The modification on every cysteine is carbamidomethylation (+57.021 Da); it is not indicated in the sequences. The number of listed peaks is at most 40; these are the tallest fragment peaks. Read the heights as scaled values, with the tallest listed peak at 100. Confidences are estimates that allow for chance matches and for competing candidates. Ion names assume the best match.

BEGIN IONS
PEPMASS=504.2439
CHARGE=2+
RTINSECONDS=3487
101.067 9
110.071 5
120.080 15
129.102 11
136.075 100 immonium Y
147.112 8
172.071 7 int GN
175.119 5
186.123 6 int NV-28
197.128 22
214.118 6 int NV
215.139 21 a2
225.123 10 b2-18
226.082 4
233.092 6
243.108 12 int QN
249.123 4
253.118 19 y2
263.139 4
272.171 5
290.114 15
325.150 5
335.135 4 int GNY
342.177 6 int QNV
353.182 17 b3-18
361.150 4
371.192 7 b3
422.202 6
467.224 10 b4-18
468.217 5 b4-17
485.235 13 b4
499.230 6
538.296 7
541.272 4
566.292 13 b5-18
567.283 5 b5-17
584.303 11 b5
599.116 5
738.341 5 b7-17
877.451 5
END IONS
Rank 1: EIQNVGNYA 99%
Mods: none; Chemical formula: C43H66N12O16; Monoisotopic mass: 1006.4720 Da; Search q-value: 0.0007; Protein match: Uncharacterized protein (g.38935, A0A1B6G5D3); Neutral mass: 1006.473 Da; Order not fixed by the main ion series: E1-Q3, G6-N7, Y8-A9

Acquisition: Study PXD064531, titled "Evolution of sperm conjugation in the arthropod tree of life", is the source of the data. Sample details: organism: Cuerna striata; material: spermatostyles (pooled from several males); extract: SDS-PAGE gel slice, in-gel tryptic digest; fraction: gel slice 4. Protease for the digest: trypsin. The mass spectrometer used for acquisition was Orbitrap Fusion Lumos.